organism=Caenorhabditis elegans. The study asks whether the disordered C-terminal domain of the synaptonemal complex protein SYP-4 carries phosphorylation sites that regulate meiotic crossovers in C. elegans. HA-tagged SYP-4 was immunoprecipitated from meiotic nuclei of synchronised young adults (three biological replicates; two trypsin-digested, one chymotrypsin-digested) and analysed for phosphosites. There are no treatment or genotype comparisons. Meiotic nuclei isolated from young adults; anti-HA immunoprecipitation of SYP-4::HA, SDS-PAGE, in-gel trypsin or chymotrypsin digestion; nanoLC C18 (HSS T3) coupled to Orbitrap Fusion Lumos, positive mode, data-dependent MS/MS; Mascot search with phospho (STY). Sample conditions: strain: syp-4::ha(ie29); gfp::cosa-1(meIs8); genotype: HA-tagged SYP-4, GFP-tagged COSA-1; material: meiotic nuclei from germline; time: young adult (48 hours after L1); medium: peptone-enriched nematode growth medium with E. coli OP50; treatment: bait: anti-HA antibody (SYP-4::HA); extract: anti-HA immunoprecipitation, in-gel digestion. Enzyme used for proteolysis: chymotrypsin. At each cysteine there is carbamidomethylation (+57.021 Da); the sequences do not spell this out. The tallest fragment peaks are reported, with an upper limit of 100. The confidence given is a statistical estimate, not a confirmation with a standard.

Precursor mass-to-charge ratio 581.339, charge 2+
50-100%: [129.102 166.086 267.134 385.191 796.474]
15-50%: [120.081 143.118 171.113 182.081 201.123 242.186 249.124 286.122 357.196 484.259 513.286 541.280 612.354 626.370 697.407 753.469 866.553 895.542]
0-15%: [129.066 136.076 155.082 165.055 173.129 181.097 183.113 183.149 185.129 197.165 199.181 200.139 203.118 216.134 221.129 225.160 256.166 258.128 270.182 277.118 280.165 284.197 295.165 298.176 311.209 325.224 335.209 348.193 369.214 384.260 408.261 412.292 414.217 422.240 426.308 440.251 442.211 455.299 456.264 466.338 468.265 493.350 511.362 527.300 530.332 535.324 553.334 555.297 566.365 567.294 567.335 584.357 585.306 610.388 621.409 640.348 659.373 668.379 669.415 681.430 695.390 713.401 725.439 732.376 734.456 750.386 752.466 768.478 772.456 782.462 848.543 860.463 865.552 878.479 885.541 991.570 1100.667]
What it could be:
1) GIIKPGMVVTF - 0.99
Formula: C55H92N12O13S | Intensity explained: 49% | Bonds covered: 8 of 10 | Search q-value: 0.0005 | Source protein: Elongation factor 1-alpha (eef-1A.1, P53013) | Position in protein: 270-280 | Species: Caenorhabditis elegans | Precursor neutral mass: 1160.663 Da
Identified fragments:
267.134	y(2)
796.474	b(8)
166.086	y(1)
385.191	int. PGMV
697.407	b(7)
484.259	int. PGMVV
120.081	imm(F)
143.118	a(2)
286.122	int. PGM
895.542	b(9)
249.124	y(2)-H2O
171.113	b(2)
284.197	b(3)
414.217	int. KPGM
768.478	a(8)
566.365	b(6)
732.376	y(7)-H2O
585.306	int. PGMVVT
878.479	y(8)
348.193	y(3)-H2O
750.386	y(7)
412.292	b(4)
669.415	a(7)
991.570	y(9)
860.463	y(8)-H2O